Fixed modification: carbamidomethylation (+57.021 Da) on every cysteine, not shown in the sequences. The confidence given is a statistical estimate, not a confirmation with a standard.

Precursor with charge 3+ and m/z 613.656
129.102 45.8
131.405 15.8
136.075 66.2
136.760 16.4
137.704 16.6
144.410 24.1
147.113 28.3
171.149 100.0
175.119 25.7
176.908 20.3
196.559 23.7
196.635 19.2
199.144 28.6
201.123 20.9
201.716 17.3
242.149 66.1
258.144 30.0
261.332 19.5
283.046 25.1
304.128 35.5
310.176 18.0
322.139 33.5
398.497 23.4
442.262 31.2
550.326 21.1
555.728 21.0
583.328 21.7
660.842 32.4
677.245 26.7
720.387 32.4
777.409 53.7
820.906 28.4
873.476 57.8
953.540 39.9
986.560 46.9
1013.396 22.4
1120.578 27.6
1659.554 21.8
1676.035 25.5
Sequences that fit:
- VVGTYAQTEIGHGTHLR | 90%
Modified residues: none; Monoisotopic mass: 1837.9435 Da; Intensity explained: 44%; Backbone bonds with an ion: 6 of 16; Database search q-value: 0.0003; Protein match: Acyl-coenzyme A oxidase (ACOX1, A0A671YP40); Observed mass: 1837.946 Da; Residues the ladder does not order: G3-Q7, T8-I10, G13-L16
Fragment annotation: imm(Y) 136.075, a2 171.149, y1 175.119, b2 199.144, internal-VGT 258.144, internal-GTY-H2O 304.128, internal-GTY 322.139, y5 583.328, y6 720.387, y7 777.409, y15²⁺ 820.906, y8-NH3 873.476, y10 1120.578

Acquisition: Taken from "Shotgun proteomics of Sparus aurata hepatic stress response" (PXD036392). Species sampled: Sparus aurata. Sample details: material: liver; trial: overcrowding; time: 54 days. Proteolytic enzyme: trypsin. MS/MS acquired on Q Exactive.